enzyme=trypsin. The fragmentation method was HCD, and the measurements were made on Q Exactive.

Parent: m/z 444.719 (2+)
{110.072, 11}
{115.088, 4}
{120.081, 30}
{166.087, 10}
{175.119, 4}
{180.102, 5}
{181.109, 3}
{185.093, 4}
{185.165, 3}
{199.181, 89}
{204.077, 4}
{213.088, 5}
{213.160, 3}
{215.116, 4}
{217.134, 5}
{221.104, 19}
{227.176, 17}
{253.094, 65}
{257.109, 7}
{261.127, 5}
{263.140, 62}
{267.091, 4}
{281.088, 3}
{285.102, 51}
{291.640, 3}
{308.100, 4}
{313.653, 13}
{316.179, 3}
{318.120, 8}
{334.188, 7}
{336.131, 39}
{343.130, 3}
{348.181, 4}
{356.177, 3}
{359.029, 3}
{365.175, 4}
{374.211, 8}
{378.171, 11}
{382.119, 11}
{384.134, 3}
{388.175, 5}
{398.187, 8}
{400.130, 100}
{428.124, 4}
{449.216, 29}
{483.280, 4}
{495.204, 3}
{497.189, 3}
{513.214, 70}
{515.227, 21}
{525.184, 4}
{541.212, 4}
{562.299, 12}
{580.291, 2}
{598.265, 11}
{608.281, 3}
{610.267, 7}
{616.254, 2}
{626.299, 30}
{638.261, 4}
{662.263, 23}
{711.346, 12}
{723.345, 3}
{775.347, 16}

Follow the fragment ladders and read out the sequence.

Converting the precursor at m/z 444.719 (2+) to neutral mass gives 887.423 Da.

y ions, from the C-terminus, starting at water plus a proton (19.018):
y1 166.087: +147.069 = F
y2 263.140: +97.053 = P
y3 378.171: +115.031 = D
y4 515.227: +137.056 = H
y5 662.263: +147.036 = M(+15.99)
y6 775.347: +113.084 = L/I
Last y -> MH+ (whole peptide): 113.08 = L/I

b ladder from the N-terminus, baseline proton = 1.007:
b2 227.176: +226.169 = tentatively L/I + L/I
b3 374.211: +147.035 = M(+15.99)
b5 626.299: +252.088 = tentatively D + H, order unknown
b6 723.345: +97.046 = P
Delta (MH+ - H2O - last b): 147.08 = F

The matched peptide is IIM[+15.9949]HDPF, calculated mass 887.421 Da. Telling L from I takes more than these masses.

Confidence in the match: 0.99
Peak annotations: 166.087 y1 | 263.140 y2 | 378.171 y3 | 515.227 y4 | 662.263 y5 | 775.347 y6 | 388.175 y6^2 | 227.176 b2 | 374.211 b3 | 626.299 b5 | 313.653 b5^2 | 723.345 b6 | 598.265 y5-CH4SO | 711.346 y6-CH4SO | 356.177 y6-CH4SO^2 | 562.299 b5-CH4SO | 199.181 a2 | 398.187 int(IM[+15.9949]H) | 400.130 int(M[+15.9949]HD) | 513.214 int(IM[+15.9949]HD) | 110.072 immonium H | 120.081 immonium F